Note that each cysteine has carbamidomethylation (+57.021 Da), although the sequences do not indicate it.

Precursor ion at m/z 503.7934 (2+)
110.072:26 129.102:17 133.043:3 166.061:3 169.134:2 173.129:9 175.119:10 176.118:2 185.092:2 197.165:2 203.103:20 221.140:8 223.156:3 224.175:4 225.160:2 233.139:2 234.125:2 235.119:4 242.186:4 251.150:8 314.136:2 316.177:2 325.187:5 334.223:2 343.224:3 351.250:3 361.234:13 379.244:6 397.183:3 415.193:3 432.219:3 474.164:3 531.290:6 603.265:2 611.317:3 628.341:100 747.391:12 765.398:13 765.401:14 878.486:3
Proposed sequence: KLHPVQER
ID confidence: very high
Lower-ranked matches: none
Elemental formula: C44H75N15O12; Share of listed intensity explained: 70%; Bonds covered: 6 of 7; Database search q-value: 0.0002; Source protein: Xanthine dehydrogenase/oxidase (Xdh, Q00519); Position in protein: 99-106
Annotated peaks: 175.119 y_1, 432.219 y_3, 531.290 y_4, 628.341 y_5, 765.401 y_6, 878.486 y_7, 242.186 b_2, 379.244 b_3, 415.193 y_3-NH3, 611.317 y_5-NH3, 747.391 y_6-H2O, 224.175 b_2-H2O, 225.160 b_2-NH3, 361.234 b_3-H2O, 351.250 a_3, 223.156 internal-LH-CO, 235.119 internal-HP, 251.150 internal-LH, 325.187 internal-PVQ, 110.072 immonium H

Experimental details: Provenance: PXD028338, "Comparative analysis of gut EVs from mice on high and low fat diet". The sample was sourced from Mus musculus. Sample conditions: material: small intestine-derived extracellular vesicles; treatment: high-fat diet; extract: ultracentrifugation and sucrose cushion EV pellet. For digestion, trypsin was used. Spectra were acquired on Q Exactive HF.